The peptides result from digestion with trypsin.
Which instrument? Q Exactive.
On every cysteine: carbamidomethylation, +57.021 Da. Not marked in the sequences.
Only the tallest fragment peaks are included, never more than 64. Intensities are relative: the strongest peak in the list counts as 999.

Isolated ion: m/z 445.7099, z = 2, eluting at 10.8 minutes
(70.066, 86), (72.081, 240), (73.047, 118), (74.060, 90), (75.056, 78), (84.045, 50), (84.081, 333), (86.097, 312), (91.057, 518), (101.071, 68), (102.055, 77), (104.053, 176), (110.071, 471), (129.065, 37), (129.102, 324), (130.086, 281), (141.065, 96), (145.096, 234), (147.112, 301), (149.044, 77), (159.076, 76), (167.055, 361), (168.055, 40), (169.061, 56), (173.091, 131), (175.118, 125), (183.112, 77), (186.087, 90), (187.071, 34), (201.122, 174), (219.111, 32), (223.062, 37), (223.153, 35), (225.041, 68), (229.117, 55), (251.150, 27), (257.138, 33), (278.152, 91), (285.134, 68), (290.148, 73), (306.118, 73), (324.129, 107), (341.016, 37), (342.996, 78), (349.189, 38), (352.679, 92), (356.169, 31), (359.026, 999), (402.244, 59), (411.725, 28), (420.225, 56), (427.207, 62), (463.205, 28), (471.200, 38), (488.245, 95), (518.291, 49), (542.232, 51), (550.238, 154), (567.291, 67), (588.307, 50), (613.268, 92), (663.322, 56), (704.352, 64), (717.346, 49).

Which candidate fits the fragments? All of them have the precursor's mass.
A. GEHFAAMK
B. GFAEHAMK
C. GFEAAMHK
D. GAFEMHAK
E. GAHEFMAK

The answer is A. Count of matched b and y ions: 12 for A, 5 for B, 1 for C, 2 for D and 4 for E.

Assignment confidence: 99%
What each peak is:
immonium E-H2O	84.05
immonium K-NH3	84.08
immonium E	102.06
immonium M	104.05
immonium H	110.07
y1-H2O	129.10
y1-NH3	130.09
y1	147.11
a2	159.08
b2-H2O	169.06
b2	187.07
y2	278.15
int FAA	290.15
b3-H2O	306.12
b3	324.13
y3	349.19
y6++	352.68
int HFA	356.17
y4	420.23
int HFAA	427.21
b4	471.20
b5	542.23
y5	567.29
b6	613.27
y6	704.35